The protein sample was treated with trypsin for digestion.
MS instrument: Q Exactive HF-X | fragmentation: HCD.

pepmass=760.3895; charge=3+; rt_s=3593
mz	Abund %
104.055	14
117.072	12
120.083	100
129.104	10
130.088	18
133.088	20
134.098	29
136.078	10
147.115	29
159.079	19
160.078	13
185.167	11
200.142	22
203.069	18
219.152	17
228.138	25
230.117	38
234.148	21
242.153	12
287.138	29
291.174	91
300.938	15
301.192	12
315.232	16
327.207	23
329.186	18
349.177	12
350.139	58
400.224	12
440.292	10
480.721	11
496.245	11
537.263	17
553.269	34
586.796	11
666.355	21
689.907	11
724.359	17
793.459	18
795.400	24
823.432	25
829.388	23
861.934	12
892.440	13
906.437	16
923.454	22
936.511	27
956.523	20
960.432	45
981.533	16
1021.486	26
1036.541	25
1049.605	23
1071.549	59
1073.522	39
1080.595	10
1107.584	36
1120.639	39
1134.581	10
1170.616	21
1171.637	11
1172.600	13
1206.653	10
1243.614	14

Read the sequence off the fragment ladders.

For precursor m/z 760.3895 and charge 3+: neutral mass 2278.147 Da.

With water plus a proton (19.018) as the starting point, the y ladder from the C-terminus reads:
y1 147.115: +128.097 = K
y2 234.148: +87.033 = S
y3 349.177: +115.029 = D
y4 496.245: +147.068 = F
y5 553.269: +57.024 = G
y6 666.355: +113.086 = L/I
y7 795.400: +129.045 = E
y8 923.454: +128.054 = Q
y9 1036.541: +113.087 = L/I
y10 1107.584: +71.043 = A
y11 1206.653: +99.069 = V
End of the y ladder to MH+: 1072.50 = an unresolved gap

b-ion series, N-terminus onward, starting at 1.007 (a proton):
b? 829.388: +828.381 = an unresolved gap
b? 960.432: +131.044 = M
b? 1073.522: +113.090 = L/I
b? 1172.600: +99.078 = V

What the steps support is <gap 828.381>MLVALQELGFDSK; they leave the rest open. L stands for leucine or isoleucine, which have the same mass.

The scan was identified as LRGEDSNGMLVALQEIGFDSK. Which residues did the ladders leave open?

828.381 Da is LRGEDSNG, whose residues add up to 828.373.
Its calculated mass is 2278.126 Da, and the precursor gives 2278.147.

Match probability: 99%
Peak identities: 104.06 imm. M | 120.08 imm. F | 129.10 y1-H2O | 130.09 y1-NH3 | 147.12 y1 | 234.15 y2 | 349.18 y3 | 350.14 int(FDS) | 480.72 b9++ | 496.25 y4 | 537.26 b10++ | 553.27 y5 | 586.80 b11++ | 666.36 y6 | 795.40 y7 | 829.39 b8 | 906.44 y8-NH3 | 923.45 y8 | 960.43 b9 | 1036.54 y9 | 1073.52 b10 | 1107.58 y10 | 1172.60 b11 | 1206.65 y11 | 1243.61 b12
Probable second peptide in the scan: TANIALLVYEDGIK (2+), giving 287.14 b3 | 400.22 b4 | 724.36 y6 | 823.43 y7 | 936.51 y8 | 1049.61 y9 | 1120.64 y10